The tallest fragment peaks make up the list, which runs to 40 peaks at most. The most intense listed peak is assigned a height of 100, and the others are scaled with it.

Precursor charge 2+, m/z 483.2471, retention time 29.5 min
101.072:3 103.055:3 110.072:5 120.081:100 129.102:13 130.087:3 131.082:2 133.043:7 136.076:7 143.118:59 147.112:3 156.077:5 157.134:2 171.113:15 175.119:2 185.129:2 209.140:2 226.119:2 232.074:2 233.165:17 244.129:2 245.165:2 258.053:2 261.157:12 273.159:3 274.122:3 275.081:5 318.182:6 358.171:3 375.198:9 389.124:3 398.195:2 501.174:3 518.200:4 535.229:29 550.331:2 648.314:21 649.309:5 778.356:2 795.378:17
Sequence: GLFLC(+57.02)NNK
Estimated confidence: firm, 99%
Other possibilities: nothing close
Modified residues: carbamidomethylation on C5 | Error: -0.4 ppm | Intensity explained: 82% | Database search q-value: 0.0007
Peaks accounted for: immonium F 120.081, y1-H2O+ 129.102, y1-NH3+ 130.087, immonium C(cam) 133.043, a2+ 143.118, y1+ 147.112, b2+ 171.113, y2-NH3+ 244.129, y2+ 261.157, internal LC(+57.02) 274.122, internal C(+57.02)N 275.081, b3+ 318.182, y3-NH3+ 358.171, y3+ 375.198, internal C(+57.02)NN 389.124, y6++ 398.195, y4-NH3+ 518.200, y4+ 535.229, y5+ 648.314, y6-NH3+ 778.356, y6+ 795.378

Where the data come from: Digested with trypsin. How were the spectra acquired? On Q Exactive HF, using HCD.